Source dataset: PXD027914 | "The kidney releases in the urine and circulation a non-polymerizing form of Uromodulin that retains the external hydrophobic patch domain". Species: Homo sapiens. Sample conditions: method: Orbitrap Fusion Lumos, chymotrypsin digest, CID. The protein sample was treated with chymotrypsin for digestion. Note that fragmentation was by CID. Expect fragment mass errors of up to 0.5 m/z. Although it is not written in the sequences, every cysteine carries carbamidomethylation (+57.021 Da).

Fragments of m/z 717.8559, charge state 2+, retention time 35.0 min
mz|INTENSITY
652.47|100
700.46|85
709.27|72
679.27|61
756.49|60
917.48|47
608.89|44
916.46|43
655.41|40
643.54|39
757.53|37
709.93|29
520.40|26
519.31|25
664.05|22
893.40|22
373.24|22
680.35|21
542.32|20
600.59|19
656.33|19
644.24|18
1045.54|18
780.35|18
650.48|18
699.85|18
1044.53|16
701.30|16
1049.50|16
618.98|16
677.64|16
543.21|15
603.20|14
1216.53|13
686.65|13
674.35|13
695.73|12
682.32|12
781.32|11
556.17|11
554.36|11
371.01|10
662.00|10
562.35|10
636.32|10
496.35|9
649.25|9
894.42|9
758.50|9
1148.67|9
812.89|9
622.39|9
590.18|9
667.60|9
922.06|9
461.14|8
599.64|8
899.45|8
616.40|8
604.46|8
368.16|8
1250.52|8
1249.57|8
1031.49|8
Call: GQTVRITCQGDSL - confident, 99%
Modified residues: only the fixed ones | Monoisotopic mass: 1433.6933 Da | Precursor mass error: +2.8 ppm | Share of listed intensity explained: 51% | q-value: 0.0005 | Organism: Homo sapiens | Residues the ladder does not order: G1-Q2, G10-D11
Assignments: 368.16 is b4-H2O, 519.31 is y5, 542.32 is b5, 608.89 is b11^2, 652.47 is b12^2, 655.41 is b6, 656.33 is b6 13C, 679.27 is y6, 680.35 is y6 13C, 709.27 is parent-H2O^2, 756.49 is b7, 757.53 is b7 13C, 780.35 is y7, 781.32 is y7 13C, 893.40 is y8, 894.42 is y8 13C, 899.45 is b8-NH3, 916.46 is b8, 1031.49 is y9-H2O, 1044.53 is b9, 1049.50 is y9, 1148.67 is y10, 1216.53 is b11, 1249.57 is y11